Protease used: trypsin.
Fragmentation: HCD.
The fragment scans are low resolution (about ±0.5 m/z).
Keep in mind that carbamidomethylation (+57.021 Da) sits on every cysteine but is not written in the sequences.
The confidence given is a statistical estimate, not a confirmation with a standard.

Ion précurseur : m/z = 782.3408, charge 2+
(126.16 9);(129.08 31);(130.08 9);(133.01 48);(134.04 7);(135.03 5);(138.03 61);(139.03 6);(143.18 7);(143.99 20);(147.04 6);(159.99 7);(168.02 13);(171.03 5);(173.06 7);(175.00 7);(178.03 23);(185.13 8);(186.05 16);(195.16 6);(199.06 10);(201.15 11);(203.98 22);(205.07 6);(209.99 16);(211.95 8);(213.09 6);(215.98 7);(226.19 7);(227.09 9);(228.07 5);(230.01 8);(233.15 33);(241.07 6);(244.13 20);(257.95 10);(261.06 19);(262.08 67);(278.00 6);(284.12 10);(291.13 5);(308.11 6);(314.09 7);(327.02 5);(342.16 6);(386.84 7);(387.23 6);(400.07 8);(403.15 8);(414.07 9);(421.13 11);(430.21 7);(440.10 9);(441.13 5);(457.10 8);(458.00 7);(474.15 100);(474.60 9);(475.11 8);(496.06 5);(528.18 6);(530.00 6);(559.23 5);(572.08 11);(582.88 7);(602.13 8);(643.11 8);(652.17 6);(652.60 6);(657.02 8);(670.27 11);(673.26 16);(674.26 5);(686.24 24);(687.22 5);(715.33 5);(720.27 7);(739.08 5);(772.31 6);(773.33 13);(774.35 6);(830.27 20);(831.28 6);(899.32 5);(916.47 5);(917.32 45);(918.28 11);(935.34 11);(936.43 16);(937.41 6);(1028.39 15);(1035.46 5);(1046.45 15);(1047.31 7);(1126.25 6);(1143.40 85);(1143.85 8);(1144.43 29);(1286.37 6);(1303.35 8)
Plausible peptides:
* LFCPESGSPDPDSR - 0.99
PTMs: only the fixed ones
Error: -0.0 ppm
Matched intensity: 41%
Bonds covered: 9 of 13
Precursor neutral mass: 1562.667 Da
Stretches of unproven order: L1-F2, G7-S8, P9-D10, P11-D12
Labelled peaks: 175.00 y1, 233.15 a2, 244.13 y2-H2O or b2-NH3, 261.06 b2, 262.08 y2, 403.15 b3-H2O, 421.13 b3, 457.10 y4-NH3, 474.15 y4, 572.08 y11 2+ or y5-NH3, 652.17 y12 2+, 686.24 y6, 687.22 y6 M+1, 830.27 y8, 831.28 y8 M+1, 899.32 y9-H2O, 917.32 y9, 918.28 y9 M+1, 1028.39 y10-H2O, 1046.45 y10, 1047.31 y10 M+1, 1143.40 y11, 1286.37 y12-NH3, 1303.35 y12